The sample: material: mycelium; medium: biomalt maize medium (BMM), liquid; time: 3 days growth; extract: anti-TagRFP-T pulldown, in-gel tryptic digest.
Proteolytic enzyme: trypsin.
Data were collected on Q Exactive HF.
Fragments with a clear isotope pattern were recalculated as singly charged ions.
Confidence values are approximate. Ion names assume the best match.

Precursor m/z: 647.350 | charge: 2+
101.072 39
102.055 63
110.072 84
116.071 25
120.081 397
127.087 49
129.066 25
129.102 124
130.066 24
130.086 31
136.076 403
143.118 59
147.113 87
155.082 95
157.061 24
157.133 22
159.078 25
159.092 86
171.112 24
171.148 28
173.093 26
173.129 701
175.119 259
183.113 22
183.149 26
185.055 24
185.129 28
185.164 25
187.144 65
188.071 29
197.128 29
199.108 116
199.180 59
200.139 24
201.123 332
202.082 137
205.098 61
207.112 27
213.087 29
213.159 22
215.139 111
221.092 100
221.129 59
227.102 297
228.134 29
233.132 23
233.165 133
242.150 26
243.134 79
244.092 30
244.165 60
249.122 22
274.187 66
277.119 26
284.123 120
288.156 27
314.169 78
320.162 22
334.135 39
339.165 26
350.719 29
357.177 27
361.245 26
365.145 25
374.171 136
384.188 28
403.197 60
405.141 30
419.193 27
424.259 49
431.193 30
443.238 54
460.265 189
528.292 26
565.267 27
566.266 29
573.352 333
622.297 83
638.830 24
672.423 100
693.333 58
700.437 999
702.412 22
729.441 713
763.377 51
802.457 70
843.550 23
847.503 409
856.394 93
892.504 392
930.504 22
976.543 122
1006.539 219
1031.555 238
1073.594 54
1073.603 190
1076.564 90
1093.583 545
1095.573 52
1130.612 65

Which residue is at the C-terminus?
R, that is, arginine.

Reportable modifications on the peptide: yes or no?
No, none to report.

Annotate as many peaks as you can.
175.119 is y1 +R, 700.437 is y6, 350.719 is y6 2+, 847.503 is y7 +F, 424.259 is y7 2+, 976.543 is y8 +E, 1073.603 is y9 +P, 1130.612 is y10 +G, 221.092 is b2 +YG, 528.292 is y9-H2O 2+, 638.830 is prec-NH3 2+, 284.123 is GPE internal, 374.171 is PEF internal, 431.193 is GPEF internal, 102.055 is Imm-E, 120.081 is Imm-F, 136.076 is Imm-Y

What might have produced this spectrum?
YGPEFPLTTIR
Posterior probability: 90%

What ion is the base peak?
At m/z 700.437 the ion is y6, which denotes the last 6 residues (PLTTIR), charge 1+.

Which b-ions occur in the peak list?
b2.